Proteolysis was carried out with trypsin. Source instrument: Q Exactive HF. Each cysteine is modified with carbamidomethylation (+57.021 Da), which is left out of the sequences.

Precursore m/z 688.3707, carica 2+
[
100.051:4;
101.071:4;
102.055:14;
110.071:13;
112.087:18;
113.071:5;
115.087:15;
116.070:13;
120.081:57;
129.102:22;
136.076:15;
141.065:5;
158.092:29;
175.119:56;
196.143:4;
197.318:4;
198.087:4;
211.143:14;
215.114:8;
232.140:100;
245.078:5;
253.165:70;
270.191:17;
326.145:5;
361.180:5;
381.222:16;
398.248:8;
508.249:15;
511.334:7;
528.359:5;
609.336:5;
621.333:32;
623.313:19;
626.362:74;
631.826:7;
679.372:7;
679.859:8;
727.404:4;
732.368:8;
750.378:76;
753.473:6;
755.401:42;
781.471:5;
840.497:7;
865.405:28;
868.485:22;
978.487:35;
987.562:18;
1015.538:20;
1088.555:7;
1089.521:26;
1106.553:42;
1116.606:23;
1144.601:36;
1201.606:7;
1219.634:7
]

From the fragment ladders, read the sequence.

Precursor (2+) at m/z 688.3707: neutral mass 1374.727 Da.

For the y series, read from the C-terminus and start from water plus a proton (19.018):
y1 175.119: +156.101 = R
y2 232.140: +57.021 = G
y3 361.180: +129.040 = E
y4 508.249: +147.069 = F
y5 621.333: +113.084 = L/I
y6 750.378: +129.045 = E
y7 865.405: +115.027 = D
y8 978.487: +113.082 = L/I
y9 1106.553: +128.066 = Q
Last y ion to whole peptide (MH+): 269.18 = possibly L/I + R (order not shown)

b series from the N-terminal end, starting value H+ (1.007):
b2 270.191: +269.184 = possibly L/I + R (order not shown)
b3 398.248: +128.057 = Q
b4 511.334: +113.086 = L/I
b5 626.362: +115.028 = D
b6 755.401: +129.039 = E
b7 868.485: +113.084 = L/I
b8 1015.538: +147.053 = F
b 1201.606: +186.068 = possibly W, or A + D, or E + G (order not shown)
Difference between MH+ less water and the last b ion: 156.12 = R

The steps fix <gap 269.184>QLDELFEGR, where a mass stands for residues that they leave open. Each L may be isoleucine.

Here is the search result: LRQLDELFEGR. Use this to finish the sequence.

- LR: calculated 269.185, observed 269.184
Peptide mass: 1374.726 Da (calculated).

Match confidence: 99%
Peak labels:
y1 175.12
y2 232.14
y3 361.18
y4 508.25
y5 621.33
y6 750.38
y7 865.41
y8 978.49
y9 1106.55
y10^2+ 631.83
b2 270.19
b3 398.25
b4 511.33
b5 626.36
b6 755.40
b7 868.49
b8 1015.54
b9 1144.60
b10 1201.61
y1-NH3 158.09
y2-NH3 215.11
y6-H2O 732.37
y9-NH3 1089.52
y10-NH3^2+ 623.31
b2-NH3 253.17
b3-NH3 381.22
b5-NH3 609.34
a6 727.40
a7 840.50
a8 987.56
a9 1116.61
precursor-H2O^2+ 679.37
precursor-NH3^2+ 679.86
int. DE 245.08
Q immonium 101.07
E immonium 102.06
R-NH3 immonium 112.09
F immonium 120.08